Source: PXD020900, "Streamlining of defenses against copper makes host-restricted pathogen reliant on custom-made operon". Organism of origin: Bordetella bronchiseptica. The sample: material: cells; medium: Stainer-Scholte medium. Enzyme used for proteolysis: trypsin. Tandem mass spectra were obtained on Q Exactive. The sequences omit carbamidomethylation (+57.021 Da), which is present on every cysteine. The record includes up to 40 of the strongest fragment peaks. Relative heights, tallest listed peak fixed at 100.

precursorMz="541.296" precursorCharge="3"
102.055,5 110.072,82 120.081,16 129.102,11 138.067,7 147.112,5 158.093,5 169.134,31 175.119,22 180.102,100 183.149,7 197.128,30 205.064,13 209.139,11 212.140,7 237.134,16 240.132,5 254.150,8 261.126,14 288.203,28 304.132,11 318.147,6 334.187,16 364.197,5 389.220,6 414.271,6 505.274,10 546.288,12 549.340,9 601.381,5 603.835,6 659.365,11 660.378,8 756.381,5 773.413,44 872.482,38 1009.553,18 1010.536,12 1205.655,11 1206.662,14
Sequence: LM[Oxidation]GVPVHVNIEEIR
Chance of being right: 0.99
Calculated monoisotopic mass: 1620.8658 Da | Matched intensity: 62% | Bonds covered: 9 of 13 | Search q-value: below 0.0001 | Source protein: Small ribosomal subunit protein uS3 (rpsC, Q7WRB9) | Position in protein: 94-107 | Protein's organism: Bordetella bronchiseptica | Observed mass: 1620.866 Da | Order taken from the database: L1-M2, V4-V6
Peaks accounted for: 102.055 [immonium E], 110.072 [immonium H], 158.093 [y1-NH3], 175.119 [y1], 197.128 [b2-CH4SO], 205.064 [internal M[Oxidation]G], 209.139 [internal VH-CO], 237.134 [internal VH], 254.150 [b3-CH4SO], 261.126 [b2], 288.203 [y2], 304.132 [internal M[Oxidation]GV], 318.147 [b3], 334.187 [internal PVH], 505.274 [y8++], 546.288 [y4], 549.340 [b6-CH4SO], 659.365 [y5], 660.378 [internal PVHVNI], 756.381 [y6-NH3], 773.413 [y6], 872.482 [y7], 1009.553 [y8]